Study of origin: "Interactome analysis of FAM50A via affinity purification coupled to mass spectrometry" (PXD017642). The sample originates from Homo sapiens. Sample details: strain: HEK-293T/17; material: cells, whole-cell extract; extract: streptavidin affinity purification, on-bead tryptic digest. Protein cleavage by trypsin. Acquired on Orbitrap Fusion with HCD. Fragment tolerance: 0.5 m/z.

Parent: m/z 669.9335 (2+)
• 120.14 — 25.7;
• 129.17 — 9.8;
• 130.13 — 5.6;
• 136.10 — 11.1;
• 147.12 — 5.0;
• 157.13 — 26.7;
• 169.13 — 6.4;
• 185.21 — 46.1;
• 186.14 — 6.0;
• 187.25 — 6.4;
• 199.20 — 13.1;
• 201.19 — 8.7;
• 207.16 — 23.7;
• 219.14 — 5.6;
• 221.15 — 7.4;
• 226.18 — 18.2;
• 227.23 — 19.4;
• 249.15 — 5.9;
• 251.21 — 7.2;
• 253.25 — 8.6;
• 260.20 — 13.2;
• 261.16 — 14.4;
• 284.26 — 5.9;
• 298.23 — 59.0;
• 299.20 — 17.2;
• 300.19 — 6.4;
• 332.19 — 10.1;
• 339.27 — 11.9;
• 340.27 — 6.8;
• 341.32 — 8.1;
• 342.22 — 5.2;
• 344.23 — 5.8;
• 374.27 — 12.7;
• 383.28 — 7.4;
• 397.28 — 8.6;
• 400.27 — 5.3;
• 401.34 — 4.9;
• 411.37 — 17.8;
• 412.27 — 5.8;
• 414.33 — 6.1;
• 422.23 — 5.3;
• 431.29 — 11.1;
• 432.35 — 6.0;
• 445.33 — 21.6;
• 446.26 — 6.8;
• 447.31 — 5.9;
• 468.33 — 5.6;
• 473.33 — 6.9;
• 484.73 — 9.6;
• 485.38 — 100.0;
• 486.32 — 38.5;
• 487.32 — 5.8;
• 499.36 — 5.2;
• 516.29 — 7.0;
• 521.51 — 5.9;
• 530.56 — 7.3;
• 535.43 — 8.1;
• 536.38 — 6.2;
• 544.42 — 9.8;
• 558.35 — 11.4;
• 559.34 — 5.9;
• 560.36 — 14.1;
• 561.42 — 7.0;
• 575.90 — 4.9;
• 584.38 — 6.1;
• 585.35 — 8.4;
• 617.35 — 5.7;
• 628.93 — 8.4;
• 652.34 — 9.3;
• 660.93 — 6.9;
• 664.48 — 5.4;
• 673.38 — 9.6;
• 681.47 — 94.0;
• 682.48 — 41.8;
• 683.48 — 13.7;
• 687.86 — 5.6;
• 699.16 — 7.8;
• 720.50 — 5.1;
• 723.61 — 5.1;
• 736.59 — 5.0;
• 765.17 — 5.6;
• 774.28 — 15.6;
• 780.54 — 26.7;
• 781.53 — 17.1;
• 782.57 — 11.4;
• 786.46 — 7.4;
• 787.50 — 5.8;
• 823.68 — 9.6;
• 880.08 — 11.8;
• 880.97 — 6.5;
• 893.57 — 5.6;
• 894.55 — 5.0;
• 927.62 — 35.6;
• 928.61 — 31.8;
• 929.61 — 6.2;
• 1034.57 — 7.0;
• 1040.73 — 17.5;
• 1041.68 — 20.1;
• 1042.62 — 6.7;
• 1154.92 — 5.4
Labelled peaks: no ion series assigned
Rank 1: unidentified
Measured neutral mass: 1337.852 Da